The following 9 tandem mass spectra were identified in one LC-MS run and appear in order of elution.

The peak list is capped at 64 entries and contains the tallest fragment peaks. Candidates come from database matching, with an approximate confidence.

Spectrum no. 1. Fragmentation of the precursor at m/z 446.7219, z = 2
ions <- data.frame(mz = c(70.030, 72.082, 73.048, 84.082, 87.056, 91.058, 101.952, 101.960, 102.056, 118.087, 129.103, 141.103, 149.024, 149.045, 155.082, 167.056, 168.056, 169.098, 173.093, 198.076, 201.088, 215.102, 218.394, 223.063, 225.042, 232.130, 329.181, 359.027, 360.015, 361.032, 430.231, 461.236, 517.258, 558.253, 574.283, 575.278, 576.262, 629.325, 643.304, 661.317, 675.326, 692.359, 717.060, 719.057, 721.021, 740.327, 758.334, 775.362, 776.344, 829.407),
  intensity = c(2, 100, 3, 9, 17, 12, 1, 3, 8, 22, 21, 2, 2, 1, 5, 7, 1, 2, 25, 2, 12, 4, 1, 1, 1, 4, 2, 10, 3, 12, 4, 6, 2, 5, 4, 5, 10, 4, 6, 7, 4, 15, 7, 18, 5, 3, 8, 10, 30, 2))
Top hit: AEKTSGSNV, probability 99%
Backbone bonds with an ion: 7 of 8
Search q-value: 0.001
Measured neutral mass: 891.429 Da
Residues the ladder does not order: A1-E2
Fragment matches: 118.09 y1, 232.13 y2, 692.36 y7, 201.09 b2, 329.18 b3, 430.23 b4, 517.26 b5, 574.28 b6, 661.32 b7, 775.36 b8, 215.10 y2-NH3, 675.33 y7-NH3, 643.30 b7-H2O, 758.33 b8-NH3, 173.09 a2, 72.08 immonium V, 84.08 immonium K-NH3, 87.06 immonium N, 102.06 immonium E

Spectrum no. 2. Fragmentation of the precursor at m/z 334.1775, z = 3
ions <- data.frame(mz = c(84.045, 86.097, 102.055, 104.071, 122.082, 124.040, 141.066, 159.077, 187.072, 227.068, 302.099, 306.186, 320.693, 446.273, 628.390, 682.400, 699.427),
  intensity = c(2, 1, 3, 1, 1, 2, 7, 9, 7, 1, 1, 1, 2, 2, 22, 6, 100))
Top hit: GEDPRVTRA, probability 85% / anything else, probability 15%
Backbone bonds with an ion: 3 of 8
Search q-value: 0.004
Measured neutral mass: 999.511 Da
Residues the ladder does not order: G1-E2, P4-R5, V6-A9
Fragment matches: 446.27 y4, 699.43 y6, 187.07 b2, 302.10 b3, 682.40 y6-NH3, 159.08 a2, 84.05 immonium E-H2O, 102.06 immonium E

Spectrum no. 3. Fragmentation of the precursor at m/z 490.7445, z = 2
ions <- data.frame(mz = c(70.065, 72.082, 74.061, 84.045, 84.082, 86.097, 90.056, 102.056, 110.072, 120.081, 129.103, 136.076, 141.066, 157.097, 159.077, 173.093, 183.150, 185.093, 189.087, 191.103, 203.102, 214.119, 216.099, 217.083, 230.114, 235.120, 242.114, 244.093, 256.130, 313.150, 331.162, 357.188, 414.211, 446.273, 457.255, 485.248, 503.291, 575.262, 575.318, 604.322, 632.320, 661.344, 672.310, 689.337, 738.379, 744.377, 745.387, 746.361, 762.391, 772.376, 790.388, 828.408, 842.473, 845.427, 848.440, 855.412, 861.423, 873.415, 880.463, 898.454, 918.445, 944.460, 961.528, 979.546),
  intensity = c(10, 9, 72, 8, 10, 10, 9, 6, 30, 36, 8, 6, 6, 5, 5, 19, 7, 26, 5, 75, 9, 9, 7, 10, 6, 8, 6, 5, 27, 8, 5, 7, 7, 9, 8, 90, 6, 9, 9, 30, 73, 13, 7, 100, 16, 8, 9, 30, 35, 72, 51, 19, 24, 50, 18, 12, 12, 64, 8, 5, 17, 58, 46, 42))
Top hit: REAQFGTTA, probability 98%
Backbone bonds with an ion: 6 of 8
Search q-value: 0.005
Measured neutral mass: 979.474 Da
Residues the ladder does not order: R1-A3
Fragment matches: 90.06 y1, 191.10 y2, 357.19 b3, 485.25 b4, 632.32 b5, 689.34 b6, 790.39 b7, 173.09 y2-H2O, 331.16 y4-H2O, 672.31 b6-NH3, 772.38 b7-H2O, 873.42 b8-H2O, 457.26 a4, 604.32 a5, 661.34 a6, 762.39 a7, 141.07 GT-H2O internal, 159.08 GT internal, 185.09 TT-H2O internal, 203.10 TT internal, 74.06 immonium T, 84.05 immonium E-H2O, 102.06 immonium E, 120.08 immonium F

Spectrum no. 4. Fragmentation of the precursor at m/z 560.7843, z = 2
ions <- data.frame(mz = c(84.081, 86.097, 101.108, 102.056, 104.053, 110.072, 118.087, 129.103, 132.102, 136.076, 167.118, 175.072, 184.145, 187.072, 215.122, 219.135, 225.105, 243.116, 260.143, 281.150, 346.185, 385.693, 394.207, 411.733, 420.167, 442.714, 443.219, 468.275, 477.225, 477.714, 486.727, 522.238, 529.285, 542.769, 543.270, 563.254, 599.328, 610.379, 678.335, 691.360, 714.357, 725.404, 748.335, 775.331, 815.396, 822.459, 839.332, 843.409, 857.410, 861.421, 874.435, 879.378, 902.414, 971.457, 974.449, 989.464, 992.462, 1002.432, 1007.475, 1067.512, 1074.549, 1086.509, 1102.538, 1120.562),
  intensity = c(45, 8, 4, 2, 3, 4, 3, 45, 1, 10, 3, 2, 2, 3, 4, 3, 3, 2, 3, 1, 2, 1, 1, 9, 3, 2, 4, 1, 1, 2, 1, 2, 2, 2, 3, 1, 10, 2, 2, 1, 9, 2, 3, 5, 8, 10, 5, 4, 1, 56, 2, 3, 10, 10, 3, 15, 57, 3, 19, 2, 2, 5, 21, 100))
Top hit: KMFDRHSSL, probability 99%
Backbone bonds with an ion: 8 of 8
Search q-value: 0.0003
Measured neutral mass: 1119.554 Da
Residues the ladder does not order: none
Fragment matches: 132.10 y1, 219.14 y2, 443.22 y4, 599.33 y5, 714.36 y6, 861.42 y7, 992.46 y8, 260.14 b2, 522.24 b4, 678.34 b5, 815.40 b6, 902.41 b7, 989.46 b8, 843.41 y7-H2O, 974.45 y8-H2O, 243.12 b2-NH3, 442.71 b7-H2O(2+), 971.46 b8-H2O, 486.73 b8-NH3(2+), 101.11 a1, 874.44 a7, 1120.56 precursor, 84.08 immonium K-NH3, 86.10 immonium L/I, 104.05 immonium M, 110.07 immonium H

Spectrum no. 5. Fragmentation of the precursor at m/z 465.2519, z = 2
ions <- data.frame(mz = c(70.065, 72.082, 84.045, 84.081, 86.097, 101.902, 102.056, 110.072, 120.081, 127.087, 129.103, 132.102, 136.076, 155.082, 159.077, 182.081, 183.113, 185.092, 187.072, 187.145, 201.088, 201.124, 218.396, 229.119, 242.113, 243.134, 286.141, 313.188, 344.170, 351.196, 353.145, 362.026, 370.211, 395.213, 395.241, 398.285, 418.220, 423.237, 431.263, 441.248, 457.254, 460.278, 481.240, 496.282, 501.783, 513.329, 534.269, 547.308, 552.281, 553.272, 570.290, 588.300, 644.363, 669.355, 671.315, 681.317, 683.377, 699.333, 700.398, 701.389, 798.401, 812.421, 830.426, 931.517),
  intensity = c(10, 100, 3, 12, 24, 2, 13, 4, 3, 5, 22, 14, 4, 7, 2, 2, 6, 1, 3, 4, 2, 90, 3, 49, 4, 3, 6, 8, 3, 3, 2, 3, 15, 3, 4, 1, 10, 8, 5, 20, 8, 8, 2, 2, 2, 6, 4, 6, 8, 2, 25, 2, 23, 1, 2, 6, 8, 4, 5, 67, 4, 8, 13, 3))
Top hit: VEGPSKAEI, probability 99%
Backbone bonds with an ion: 7 of 8
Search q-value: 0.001
Measured neutral mass: 928.489 Da
Residues the ladder does not order: K6-A7
Fragment matches: 132.10 y1, 460.28 y4, 547.31 y5, 644.36 y6, 701.39 y7, 351.20 y7(2+), 830.43 y8, 229.12 b2, 286.14 b3, 669.36 b7, 798.40 b8, 243.13 y2-H2O, 683.38 y7-H2O, 812.42 y8-H2O, 201.12 a2, 127.09 GP-CO internal, 155.08 GP internal, 159.08 EG-CO internal, 185.09 PS internal, 187.07 EG internal, 201.09 AE internal, 242.11 GPS internal, 313.19 PSK internal, 370.21 GPSK internal, 70.07 immonium P, 72.08 immonium V, 84.05 immonium E-H2O, 84.08 immonium K-NH3, 86.10 immonium L/I, 102.06 immonium E

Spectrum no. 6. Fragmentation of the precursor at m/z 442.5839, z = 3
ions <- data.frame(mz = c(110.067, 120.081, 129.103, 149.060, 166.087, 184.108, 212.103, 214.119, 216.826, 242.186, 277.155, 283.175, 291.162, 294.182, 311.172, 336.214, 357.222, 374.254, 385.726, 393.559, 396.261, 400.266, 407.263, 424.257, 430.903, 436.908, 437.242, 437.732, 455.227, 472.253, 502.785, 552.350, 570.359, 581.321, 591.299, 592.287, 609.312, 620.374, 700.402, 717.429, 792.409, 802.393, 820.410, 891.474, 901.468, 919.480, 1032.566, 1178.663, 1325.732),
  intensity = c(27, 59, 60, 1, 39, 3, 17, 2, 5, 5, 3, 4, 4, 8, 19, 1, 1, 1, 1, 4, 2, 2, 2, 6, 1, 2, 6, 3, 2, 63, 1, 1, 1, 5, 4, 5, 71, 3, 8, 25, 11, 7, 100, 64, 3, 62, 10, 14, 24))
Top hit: RSLDHPNVLKF, probability 99%
Backbone bonds with an ion: 8 of 10
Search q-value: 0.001
Measured neutral mass: 1324.730 Da
Residues the ladder does not order: R1-L3
Fragment matches: 166.09 y1, 294.18 y2, 407.26 y3, 620.37 y5, 717.43 y6, 357.22 b3, 472.25 b4, 609.31 b5, 820.41 b7, 919.48 b8, 1032.57 b9, 277.16 y2-NH3, 700.40 y6-NH3, 455.23 b4-NH3, 591.30 b5-H2O, 592.29 b5-NH3, 802.39 b7-H2O, 901.47 b8-H2O, 581.32 a5, 792.41 a7, 436.91 precursor-NH3(3+), 1325.73 precursor, 184.11 PN-CO internal, 212.10 PN internal, 214.12 NV internal, 242.19 LK internal, 311.17 PNV internal, 424.26 PNVL internal, 552.35 PNVLK internal, 120.08 immonium F

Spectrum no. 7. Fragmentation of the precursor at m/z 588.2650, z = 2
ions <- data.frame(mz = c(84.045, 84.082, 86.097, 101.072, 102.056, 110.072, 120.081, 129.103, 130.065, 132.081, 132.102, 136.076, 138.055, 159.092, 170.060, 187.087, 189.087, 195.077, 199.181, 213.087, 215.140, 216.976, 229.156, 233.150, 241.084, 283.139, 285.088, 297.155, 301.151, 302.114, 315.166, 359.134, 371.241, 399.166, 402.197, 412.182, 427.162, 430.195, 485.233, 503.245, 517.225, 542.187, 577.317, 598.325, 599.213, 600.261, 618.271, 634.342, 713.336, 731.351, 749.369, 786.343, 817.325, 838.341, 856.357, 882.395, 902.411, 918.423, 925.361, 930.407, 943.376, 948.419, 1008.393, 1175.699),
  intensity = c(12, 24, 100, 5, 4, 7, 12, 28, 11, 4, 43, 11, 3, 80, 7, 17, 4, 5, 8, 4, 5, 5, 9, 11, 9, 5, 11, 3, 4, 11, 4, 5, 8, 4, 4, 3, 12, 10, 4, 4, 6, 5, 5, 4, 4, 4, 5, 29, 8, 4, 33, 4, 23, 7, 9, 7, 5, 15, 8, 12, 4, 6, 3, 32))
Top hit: [Gln->pyro-Glu]-QEWDGKESTI, probability 99%
Backbone bonds with an ion: 7 of 9
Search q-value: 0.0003
Measured neutral mass: 1174.515 Da
Residues the ladder does not order: Q1-E2, K6-E7
Fragment matches: 132.10 y1, 233.15 y2, 577.32 y5, 634.34 y6, 749.37 y7, 241.08 b2, 427.16 b3, 542.19 b4, 599.21 b5, 856.36 b7, 943.38 b8, 215.14 y2-H2O, 731.35 y7-H2O, 918.42 y8-NH3, 838.34 b7-H2O, 925.36 b8-H2O, 84.05 a1, 213.09 a2, 399.17 a3, 189.09 ST internal, 297.16 GKE-H2O internal, 301.15 DGK internal, 302.11 WD internal, 315.17 GKE internal, 359.13 WDG internal, 402.20 GKES internal, 430.20 DGKE internal, 84.08 immonium K-NH3, 86.10 immonium L/I, 101.07 immonium Q, 102.06 immonium E, 159.09 immonium W

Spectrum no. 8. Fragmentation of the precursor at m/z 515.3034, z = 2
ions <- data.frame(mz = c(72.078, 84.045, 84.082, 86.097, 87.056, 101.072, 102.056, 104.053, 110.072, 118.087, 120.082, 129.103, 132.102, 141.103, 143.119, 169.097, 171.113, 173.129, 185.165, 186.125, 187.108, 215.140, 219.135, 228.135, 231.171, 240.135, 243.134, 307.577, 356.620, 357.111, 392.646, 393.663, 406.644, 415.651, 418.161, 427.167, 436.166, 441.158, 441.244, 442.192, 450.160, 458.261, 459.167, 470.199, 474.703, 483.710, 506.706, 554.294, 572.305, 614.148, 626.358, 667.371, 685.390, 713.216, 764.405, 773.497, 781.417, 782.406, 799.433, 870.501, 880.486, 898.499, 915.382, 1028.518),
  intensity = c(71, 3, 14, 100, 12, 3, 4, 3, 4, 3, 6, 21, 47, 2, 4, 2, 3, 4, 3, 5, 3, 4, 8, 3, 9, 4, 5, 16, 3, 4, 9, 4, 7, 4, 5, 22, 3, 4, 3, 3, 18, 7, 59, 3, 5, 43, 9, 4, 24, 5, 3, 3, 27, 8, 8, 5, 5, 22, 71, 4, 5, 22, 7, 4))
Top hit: KTLDGGLNVI, probability 95%
Backbone bonds with an ion: 5 of 9
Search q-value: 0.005
Measured neutral mass: 1028.592 Da
Residues the ladder does not order: K1-D4
Fragment matches: 132.10 y1, 231.17 y2, 458.26 b4, 572.31 b6, 685.39 b7, 799.43 b8, 898.50 b9, 554.29 b6-H2O, 667.37 b7-H2O, 781.42 b8-H2O, 782.41 b8-NH3, 880.49 b9-H2O, 441.24 b9-NH3(2+), 870.50 a9, 143.12 GL-CO internal, 171.11 GL internal, 215.14 TL internal, 228.14 LN internal, 84.08 immonium K-NH3, 86.10 immonium L/I, 87.06 immonium N

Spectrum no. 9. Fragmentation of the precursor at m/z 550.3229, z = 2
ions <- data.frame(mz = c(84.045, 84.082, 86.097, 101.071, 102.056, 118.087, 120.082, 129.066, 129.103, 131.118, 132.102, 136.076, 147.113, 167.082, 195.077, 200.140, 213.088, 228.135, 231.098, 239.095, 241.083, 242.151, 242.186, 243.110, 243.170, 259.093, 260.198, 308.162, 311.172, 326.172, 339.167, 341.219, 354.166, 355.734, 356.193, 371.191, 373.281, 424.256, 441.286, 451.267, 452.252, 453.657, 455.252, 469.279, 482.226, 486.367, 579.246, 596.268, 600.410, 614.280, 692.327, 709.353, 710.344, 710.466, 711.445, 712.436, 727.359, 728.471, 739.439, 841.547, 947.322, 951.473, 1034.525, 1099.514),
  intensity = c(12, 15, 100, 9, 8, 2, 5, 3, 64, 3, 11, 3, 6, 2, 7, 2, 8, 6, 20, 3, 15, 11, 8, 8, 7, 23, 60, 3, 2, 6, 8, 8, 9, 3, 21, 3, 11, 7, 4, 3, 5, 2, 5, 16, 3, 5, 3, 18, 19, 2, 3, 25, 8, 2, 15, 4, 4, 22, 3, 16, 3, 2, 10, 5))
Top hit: EEIQNLIKI, probability 99%
Backbone bonds with an ion: 7 of 8
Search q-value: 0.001
Measured neutral mass: 1098.631 Da
Residues the ladder does not order: none
Fragment matches: 132.10 y1, 260.20 y2, 373.28 y3, 486.37 y4, 600.41 y5, 728.47 y6, 841.55 y7, 259.09 b2, 614.28 b5, 727.36 b6, 242.19 y2-H2O, 243.17 y2-NH3, 711.45 y6-NH3, 241.08 b2-H2O, 354.17 b3-H2O, 482.23 b4-H2O, 596.27 b5-H2O, 709.35 b6-H2O, 710.34 b6-NH3, 102.06 a1, 231.10 a2, 200.14 NL-CO internal, 228.14 NL internal, 242.15 IQ internal, 243.11 QN internal, 341.22 NLI internal, 356.19 IQN internal, 371.19 EIQ internal, 469.28 IQNL internal, 84.05 immonium E-H2O, 84.08 immonium K-NH3, 86.10 immonium L/I, 101.07 immonium Q

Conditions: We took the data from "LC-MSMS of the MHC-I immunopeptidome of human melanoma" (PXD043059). Source organism: Homo sapiens. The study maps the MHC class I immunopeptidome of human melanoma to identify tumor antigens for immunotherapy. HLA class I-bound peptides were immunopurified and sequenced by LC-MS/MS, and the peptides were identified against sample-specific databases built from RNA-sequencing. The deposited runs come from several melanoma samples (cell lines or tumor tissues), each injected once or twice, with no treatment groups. Conditions of this sample: extract: MHC class I immunoprecipitated peptides. Digestion protocol: none (no protease). The data come from orbitrap.